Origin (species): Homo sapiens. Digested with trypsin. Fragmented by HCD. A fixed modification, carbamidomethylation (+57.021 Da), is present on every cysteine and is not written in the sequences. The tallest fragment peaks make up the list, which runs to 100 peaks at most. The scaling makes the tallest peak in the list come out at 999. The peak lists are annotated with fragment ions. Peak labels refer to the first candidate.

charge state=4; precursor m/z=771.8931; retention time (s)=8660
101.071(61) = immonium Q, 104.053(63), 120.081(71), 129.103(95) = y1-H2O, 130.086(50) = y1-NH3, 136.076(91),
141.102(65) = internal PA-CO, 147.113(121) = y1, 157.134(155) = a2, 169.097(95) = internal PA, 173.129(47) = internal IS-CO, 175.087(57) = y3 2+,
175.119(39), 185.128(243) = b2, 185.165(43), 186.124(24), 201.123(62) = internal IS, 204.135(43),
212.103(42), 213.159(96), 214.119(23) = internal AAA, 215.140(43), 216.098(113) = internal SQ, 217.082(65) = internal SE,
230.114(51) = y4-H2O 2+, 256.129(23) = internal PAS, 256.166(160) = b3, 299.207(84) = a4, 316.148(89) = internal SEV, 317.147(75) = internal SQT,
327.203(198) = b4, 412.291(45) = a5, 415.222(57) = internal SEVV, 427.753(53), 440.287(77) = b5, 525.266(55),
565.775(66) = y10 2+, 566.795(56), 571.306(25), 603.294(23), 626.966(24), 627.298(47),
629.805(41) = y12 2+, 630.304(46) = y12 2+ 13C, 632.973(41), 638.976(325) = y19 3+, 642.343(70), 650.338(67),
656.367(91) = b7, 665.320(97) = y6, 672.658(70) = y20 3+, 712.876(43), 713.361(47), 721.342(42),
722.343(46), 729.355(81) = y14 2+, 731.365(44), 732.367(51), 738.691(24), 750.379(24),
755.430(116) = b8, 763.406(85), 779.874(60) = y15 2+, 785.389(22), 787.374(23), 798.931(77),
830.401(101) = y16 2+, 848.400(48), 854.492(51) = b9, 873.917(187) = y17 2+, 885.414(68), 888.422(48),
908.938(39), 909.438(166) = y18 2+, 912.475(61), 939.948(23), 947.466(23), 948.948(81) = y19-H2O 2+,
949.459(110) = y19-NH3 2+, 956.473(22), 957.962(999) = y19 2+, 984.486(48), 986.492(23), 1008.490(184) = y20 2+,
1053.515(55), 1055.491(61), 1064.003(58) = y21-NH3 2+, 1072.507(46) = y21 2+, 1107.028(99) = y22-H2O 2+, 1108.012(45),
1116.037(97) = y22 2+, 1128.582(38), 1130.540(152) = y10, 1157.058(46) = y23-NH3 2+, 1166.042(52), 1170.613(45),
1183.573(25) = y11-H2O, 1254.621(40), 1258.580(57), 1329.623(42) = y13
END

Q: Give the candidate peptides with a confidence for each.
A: LAAAISEVVSQTPASTTQAGAPPRDTSQSDK
Match confidence: 99%

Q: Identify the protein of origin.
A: Calpastatin (CAST, P20810), residues 535 to 565.

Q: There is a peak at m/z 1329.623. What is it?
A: The ion y13 gives the peak at m/z 1329.623; it corresponds to the last 13 residues (AGAPPRDTSQSDK), charge 1+.